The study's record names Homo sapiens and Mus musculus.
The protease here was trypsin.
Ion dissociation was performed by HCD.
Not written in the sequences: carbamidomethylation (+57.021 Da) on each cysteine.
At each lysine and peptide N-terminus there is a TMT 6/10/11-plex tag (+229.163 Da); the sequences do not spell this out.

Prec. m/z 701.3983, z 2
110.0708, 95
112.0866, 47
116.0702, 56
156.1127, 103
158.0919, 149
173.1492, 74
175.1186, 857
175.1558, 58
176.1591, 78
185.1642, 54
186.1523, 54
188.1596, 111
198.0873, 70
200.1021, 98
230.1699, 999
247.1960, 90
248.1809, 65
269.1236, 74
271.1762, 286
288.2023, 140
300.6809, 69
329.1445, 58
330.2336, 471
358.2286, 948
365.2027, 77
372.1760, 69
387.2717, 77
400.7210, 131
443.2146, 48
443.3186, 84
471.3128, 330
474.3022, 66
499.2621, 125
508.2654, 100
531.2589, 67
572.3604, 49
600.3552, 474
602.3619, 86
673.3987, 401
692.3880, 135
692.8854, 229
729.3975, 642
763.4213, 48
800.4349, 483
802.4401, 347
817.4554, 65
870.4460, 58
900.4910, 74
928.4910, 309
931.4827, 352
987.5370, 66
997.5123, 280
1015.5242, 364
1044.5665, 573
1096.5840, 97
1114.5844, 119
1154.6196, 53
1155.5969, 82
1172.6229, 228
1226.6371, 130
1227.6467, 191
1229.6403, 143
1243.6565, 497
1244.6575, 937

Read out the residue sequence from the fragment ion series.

For the precursor at m/z 701.3983 in charge state 2+, the neutral mass is 1400.782 Da.

Starting from water plus a proton (19.018), the y series reads from the C-terminus:
y1 175.1186: +156.1008 = R
y2 288.2023: +113.0837 = L/I
y3 387.2717: +99.0694 = V
y4 474.3022: +87.0305 = S
y5 602.3619: +128.0597 = Q
y6 673.3987: +71.0368 = A
y7 802.4401: +129.0414 = E
y8 931.4827: +129.0426 = E
y9 1044.5665: +113.0838 = L/I
MH+ - last y ion: 357.22 = Q with the terminal +229.16

b series, reading in from the N-terminus, initial value a proton (1.007):
b1 358.2286: +357.2213 = Q with the terminal +229.16
b2 471.3128: +113.0842 = L/I
b3 600.3552: +129.0424 = E
b4 729.3975: +129.0423 = E
b5 800.4349: +71.0374 = A
b6 928.4910: +128.0561 = Q
b7 1015.5242: +87.0332 = S
b8 1114.5844: +99.0602 = V
Gap between the last b ion and the whole peptide (MH+, less water): 269.19 = tentatively L/I + R, order unknown

Matched peptide: QIEEAQSVLR. Calculated mass: 1400.783 Da. The masses do not tell L from I, so that choice is not read from the ladders.

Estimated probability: 99%
Peak assignments: whole tag 230.1699 | b1 358.2286 | y1 175.1186 | b4 729.3975 | y9 1044.5665 | b5 800.4349 | b3 600.3552 | a1 330.2336 | y6 673.3987 | b7 1015.5242 | y8 931.4827 | y7 802.4401 | b2 471.3128 | b6 928.4910 | y2-NH3 271.1762 | b7-H2O 997.5123 | p-NH3++ 692.8854 | y1-NH3 158.0919 | y2 288.2023 | p-H2O++ 692.3880 | b8 1114.5844 | int AQ 200.1021 | b8-H2O 1096.5840 | y5 602.3619 | a2 443.3186 | y3 387.2717 | int IEE 372.1760 | y4 474.3022 | int EAQ 329.1445 | a3 572.3604 | int IEEA 443.2146 | immonium R-NH3 112.0866